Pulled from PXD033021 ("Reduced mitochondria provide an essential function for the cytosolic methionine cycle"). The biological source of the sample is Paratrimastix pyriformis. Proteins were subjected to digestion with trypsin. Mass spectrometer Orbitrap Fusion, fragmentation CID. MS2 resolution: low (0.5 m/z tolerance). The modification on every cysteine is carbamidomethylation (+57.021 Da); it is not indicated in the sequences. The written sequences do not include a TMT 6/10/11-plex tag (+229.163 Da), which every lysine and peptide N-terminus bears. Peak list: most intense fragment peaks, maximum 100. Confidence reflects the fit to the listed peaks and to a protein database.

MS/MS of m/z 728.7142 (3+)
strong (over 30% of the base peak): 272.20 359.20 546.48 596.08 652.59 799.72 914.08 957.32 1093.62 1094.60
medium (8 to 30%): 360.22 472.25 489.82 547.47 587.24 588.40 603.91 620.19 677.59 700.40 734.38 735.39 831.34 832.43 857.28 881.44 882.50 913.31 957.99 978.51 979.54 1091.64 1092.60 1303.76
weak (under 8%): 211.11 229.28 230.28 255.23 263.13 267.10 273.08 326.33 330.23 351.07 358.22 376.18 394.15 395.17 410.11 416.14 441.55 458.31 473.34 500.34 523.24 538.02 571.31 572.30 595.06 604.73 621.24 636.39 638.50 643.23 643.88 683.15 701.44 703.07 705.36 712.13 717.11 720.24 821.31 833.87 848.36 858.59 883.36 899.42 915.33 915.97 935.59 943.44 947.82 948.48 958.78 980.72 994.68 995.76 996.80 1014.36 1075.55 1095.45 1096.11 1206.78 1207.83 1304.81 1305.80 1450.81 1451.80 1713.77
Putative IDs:
1. EVLEMFDPLFFDISPR (almost certain, 99%)
Formula: C100[13C]4H155N20[15N]O28S | Precursor mass error: +1.5 ppm | Matched intensity: 70% | Backbone bonds with an ion: 12 of 15 | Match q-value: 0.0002 | Protein match: Narbonolide/10-deoxymethynolide synthase PikA1 (PAPYR_8948, A0ABQ8U9J5) | Residues: 5270-5285 | Species: Paratrimastix pyriformis | Observed mass: 2183.121 Da
Ion assignments: 255.23 -> y2-NH3, 272.20 -> y2, 359.20 -> y3 or b1, 458.31 -> b2, 472.25 -> y4, 473.34 -> y4 iso1, 546.48 -> y9^2+, 571.31 -> b3, 587.24 -> y5, 588.40 -> y5 iso1, 596.08 -> b8^2+, 603.91 -> y10^2+, 652.59 -> b9^2+, 677.59 -> y11^2+, 700.40 -> b4, 701.44 -> b4 iso1, 734.38 -> y6, 799.72 -> b11^2+, 831.34 -> b5, 832.43 -> b5 iso1, 857.28 -> b12^2+, 881.44 -> y7, 882.50 -> y7 iso1, 913.31 -> y15^2+ or b13^2+, 957.32 -> b14^2+, 978.51 -> b6, 1075.55 -> b7-H2O, 1091.64 -> y9, 1093.62 -> b7, 1094.60 -> b7 iso1, 1303.76 -> b9, 1304.81 -> b9 iso1, 1450.81 -> b10